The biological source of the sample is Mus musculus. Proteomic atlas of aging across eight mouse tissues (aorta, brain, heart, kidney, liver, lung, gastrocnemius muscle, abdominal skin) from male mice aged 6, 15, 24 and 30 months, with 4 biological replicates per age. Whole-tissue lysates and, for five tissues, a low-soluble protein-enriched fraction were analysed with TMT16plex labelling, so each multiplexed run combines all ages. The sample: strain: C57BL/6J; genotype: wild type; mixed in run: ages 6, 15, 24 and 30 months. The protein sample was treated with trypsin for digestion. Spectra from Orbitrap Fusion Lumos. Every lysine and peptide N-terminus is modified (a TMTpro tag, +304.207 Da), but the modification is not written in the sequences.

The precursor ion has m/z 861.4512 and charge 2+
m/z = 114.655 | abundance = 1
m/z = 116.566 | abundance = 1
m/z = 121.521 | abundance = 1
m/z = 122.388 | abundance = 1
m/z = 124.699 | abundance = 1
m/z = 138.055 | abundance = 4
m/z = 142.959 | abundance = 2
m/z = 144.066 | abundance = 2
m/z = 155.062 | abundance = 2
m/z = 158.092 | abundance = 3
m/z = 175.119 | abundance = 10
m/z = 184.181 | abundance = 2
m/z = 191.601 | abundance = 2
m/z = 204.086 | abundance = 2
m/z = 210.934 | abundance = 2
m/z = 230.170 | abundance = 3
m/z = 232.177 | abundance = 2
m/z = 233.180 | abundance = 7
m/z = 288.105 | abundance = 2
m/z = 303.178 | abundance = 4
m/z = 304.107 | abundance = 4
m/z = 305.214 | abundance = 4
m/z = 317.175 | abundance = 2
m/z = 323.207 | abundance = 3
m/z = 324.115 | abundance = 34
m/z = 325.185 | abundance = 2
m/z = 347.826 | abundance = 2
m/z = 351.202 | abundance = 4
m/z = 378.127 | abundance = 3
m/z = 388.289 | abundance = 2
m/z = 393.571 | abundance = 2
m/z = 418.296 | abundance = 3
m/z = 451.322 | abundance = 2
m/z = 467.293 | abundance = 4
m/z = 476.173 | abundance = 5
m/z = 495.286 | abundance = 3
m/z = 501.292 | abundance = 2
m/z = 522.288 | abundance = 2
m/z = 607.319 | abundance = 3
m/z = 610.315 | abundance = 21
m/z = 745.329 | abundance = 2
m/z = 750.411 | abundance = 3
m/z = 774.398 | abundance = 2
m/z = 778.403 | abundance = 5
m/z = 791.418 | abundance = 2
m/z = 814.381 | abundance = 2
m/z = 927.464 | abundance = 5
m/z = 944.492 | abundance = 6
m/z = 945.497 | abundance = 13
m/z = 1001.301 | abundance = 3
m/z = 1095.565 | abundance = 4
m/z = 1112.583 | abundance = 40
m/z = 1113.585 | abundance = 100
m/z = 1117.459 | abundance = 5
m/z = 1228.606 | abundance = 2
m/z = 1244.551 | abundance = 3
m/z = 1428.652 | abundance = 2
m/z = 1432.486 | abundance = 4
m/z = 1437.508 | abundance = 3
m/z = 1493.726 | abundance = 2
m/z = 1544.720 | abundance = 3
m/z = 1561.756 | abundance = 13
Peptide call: W[Trp->Kynurenin]DPAPGPVQQYR
Confidence in the match: 40%
Runners-up: something else, 60%
Explained peaks:
  158.092 y1-NH3
  175.119 y1
  305.214 tag ion
  325.185 int. PVQ
  351.202 int. PGPV
  467.293 a1
  495.286 b1
  607.319 int. PGPVQQ
  610.315 b2
  750.411 a4
  778.403 b4
  927.464 y8-NH3
  944.492 y8
  1095.565 y10-NH3
  1112.583 y10